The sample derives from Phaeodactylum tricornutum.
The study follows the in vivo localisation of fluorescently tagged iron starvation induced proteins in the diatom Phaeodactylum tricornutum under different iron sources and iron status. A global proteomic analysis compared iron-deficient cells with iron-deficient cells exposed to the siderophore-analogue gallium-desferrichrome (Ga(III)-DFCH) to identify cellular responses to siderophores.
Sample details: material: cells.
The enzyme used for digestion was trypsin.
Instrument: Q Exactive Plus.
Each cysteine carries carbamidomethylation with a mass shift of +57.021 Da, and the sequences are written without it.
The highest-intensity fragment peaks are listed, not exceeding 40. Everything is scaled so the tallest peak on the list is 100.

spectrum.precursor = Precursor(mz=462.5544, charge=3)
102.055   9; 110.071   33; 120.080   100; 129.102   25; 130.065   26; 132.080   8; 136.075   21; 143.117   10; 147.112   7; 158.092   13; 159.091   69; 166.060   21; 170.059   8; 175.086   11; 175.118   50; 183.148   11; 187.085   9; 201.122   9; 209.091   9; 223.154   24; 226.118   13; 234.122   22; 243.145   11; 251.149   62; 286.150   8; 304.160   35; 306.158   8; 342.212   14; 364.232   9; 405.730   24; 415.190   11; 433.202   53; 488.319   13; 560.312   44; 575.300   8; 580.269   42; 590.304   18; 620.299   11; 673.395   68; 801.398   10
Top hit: NKVYDWFEER
Probability: 99%
Also possible: none
Modifications: none; Molecular formula: C64H88N16O19; Mass error: +0.1 ppm; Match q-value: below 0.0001; Neutral mass: 1384.641 Da; Order not shown by the fragments: N1-K2, Y4-D5
Fragment annotation:
102.055	imm. E
120.080	imm. F
136.075	imm. Y
158.092	y1-NH3
159.091	imm. W
175.118	y1
226.118	b2-NH3
243.145	b2
286.150	y2-H2O
304.160	y2
342.212	b3
415.190	y3-H2O
433.202	y3
580.269	y4
620.299	b5